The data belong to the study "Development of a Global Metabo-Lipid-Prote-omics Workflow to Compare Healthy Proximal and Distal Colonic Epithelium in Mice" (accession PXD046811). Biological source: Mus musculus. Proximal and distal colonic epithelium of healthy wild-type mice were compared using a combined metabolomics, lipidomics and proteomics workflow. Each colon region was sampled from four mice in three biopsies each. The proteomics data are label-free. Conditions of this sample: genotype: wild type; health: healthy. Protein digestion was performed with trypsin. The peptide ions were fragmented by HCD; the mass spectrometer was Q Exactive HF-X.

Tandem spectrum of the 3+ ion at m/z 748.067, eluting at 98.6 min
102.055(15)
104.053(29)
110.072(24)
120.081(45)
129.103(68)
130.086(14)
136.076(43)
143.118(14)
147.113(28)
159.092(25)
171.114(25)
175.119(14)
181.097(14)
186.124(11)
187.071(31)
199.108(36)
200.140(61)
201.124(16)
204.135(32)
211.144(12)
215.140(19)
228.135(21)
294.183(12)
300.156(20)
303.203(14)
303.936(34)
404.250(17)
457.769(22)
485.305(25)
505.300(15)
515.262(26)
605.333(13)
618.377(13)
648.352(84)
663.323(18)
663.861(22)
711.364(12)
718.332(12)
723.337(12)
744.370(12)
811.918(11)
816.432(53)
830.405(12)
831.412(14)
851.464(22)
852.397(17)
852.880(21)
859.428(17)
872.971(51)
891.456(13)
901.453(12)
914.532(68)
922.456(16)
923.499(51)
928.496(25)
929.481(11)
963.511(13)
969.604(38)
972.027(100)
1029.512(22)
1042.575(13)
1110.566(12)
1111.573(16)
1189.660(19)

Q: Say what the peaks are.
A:
147.113  y(1) +K
204.135  y(2) +G
303.203  y(3) +V
404.250  y(4) +T
505.300  y(5) +T
618.377  y(6) +L
914.532  y(9) +PAQ
457.769  y(9) 2+
1189.660  y(11) +FQ
663.861  y(12) 2+ +H
816.432  y(15) 2+ +GFT
872.971  y(16) 2+ +L
923.499  y(17) 2+ +T
972.027  y(18) 2+ +P
648.352  y(18) 3+
187.071  b(2) +AD
300.156  b(3) +L
129.103  y(1)-H2O
130.086  y(1)-NH3
186.124  y(2)-H2O
963.511  y(18)-NH3 2+
143.118  int LG-CO
171.114  int LG
181.097  int PT-H2O
199.108  int PT
201.124  int TV
211.144  int LP
215.140  int TL
110.072  Imm-H
120.081  Imm-F

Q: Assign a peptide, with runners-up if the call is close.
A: ADLPTLGFTHFQPAQLTTVGK [very strong, 99%]